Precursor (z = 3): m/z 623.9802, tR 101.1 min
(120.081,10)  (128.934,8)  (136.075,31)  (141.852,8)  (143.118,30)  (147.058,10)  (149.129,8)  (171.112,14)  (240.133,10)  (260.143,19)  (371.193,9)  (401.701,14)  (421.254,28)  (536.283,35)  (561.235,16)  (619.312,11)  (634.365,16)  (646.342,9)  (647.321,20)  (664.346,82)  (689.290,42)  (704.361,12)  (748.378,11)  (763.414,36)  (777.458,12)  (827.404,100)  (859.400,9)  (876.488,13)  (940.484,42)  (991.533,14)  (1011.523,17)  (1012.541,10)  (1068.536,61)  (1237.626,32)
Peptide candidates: none found
Observed mass: 1868.919 Da

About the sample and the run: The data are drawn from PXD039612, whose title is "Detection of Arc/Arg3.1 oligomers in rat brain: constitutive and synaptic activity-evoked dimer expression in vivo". The sample comes from Rattus norvegicus. Enzyme: trypsin. Tandem mass spectra were obtained on Orbitrap Exploris 480 by means of HCD fragmentation.